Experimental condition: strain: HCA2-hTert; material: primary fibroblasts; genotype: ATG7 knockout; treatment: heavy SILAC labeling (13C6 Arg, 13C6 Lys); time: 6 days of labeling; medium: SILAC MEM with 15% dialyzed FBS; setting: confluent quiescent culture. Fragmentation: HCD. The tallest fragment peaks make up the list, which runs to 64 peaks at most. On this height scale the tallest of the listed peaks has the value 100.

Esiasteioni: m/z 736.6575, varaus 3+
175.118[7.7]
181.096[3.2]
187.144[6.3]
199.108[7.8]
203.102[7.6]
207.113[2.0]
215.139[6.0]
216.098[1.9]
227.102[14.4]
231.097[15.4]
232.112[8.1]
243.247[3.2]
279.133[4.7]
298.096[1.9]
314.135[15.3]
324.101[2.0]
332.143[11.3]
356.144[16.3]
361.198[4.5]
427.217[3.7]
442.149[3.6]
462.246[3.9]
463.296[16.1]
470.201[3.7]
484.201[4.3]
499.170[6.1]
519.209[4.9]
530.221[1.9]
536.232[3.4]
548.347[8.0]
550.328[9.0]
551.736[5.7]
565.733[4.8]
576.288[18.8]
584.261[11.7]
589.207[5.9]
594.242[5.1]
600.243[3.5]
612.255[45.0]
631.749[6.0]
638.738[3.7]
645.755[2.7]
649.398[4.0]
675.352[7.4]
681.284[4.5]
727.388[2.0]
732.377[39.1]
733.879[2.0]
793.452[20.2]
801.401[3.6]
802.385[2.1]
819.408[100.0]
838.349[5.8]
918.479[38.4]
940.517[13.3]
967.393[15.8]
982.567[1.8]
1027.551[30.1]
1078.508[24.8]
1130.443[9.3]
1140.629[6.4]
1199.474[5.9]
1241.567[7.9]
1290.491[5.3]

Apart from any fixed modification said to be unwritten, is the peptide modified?
Yes. Reportable: carbamidomethylation on C4 and carbamidomethylation on C11.

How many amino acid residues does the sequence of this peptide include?
It contains 19 residues.

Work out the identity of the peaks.
  175.118 y1
  361.198 y2
  462.246 y3
  576.288 y4
  675.352 y5
  732.377 y6
  819.408 y7
  918.479 y8
  1078.508 y9
  1241.567 y10
  442.149 b4
  499.170 b5
  612.255 b6
  838.349 b8
  967.393 b9
  484.201 b9^2
  1130.443 b10
  565.733 b10^2
  1290.491 b11
  801.401 y7-H2O
  802.385 y7-NH3
  594.242 b6-H2O
  584.261 a6
  199.108 int PE-CO
  216.098 int NT
  227.102 int PE
  298.096 int HC[Carbamidomethyl]
  324.101 int YC[Carbamidomethyl]
  356.144 int PEE
  519.209 int PEEY

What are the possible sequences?
GSHC[Carbamidomethyl]GIPEEYC[Carbamidomethyl]VSGVNTWR 99%

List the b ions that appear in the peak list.
b4, b5, b6, b8, b9, b10 and b11.

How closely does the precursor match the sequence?
The calculated value is m/z 736.6581, and the resulting error is -0.8 ppm.

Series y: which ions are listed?
y1, y2, y3, y4, y5, y6, y7, y8, y9 and y10.